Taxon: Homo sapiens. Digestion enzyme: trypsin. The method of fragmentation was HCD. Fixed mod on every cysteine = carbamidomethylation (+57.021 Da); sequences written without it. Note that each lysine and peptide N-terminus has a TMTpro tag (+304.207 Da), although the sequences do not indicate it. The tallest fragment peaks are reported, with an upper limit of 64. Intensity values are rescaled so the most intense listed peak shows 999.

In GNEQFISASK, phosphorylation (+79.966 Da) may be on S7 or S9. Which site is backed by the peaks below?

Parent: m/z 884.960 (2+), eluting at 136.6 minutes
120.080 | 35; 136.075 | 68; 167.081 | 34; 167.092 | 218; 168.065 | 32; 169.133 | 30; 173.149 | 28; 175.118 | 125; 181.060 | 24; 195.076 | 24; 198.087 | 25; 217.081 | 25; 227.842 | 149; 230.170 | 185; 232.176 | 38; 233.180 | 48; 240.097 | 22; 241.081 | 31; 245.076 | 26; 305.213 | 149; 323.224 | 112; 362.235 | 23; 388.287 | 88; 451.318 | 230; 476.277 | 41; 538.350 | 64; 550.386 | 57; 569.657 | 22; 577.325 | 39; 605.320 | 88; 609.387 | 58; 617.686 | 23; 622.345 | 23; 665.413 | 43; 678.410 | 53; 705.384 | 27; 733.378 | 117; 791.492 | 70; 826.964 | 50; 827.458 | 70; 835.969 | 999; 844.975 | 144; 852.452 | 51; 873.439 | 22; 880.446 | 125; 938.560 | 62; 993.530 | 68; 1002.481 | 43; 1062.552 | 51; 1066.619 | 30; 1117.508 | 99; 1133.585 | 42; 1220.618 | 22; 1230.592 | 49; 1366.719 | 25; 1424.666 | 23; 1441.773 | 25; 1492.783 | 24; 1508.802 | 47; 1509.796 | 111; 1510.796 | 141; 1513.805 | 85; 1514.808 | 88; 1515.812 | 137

With the modification at S7, the peptide reads GNEQFIS(+79.97)ASK. The ion evidence from y2 at 538.350 and y3 at 609.387 matches a modified S7 and not a modification on S9.

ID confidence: 0.99
Peak annotations: 120.080 is imm F, 305.213 is cleaved tag, 362.235 is b1, 451.318 is y1, 476.277 is b2, 538.350 is y2, 577.325 is a3, 605.320 is b3, 609.387 is y3, 678.410 is y4-H3PO4, 705.384 is a4, 733.378 is b4, 791.492 is y5-H3PO4, 835.969 is parent-H3PO4^2, 852.452 is a5, 880.446 is b5, 938.560 is y6-H3PO4, 993.530 is b6, 1062.552 is b7-H3PO4, 1066.619 is y7-H3PO4, 1133.585 is b8-H3PO4, 1220.618 is b9-H3PO4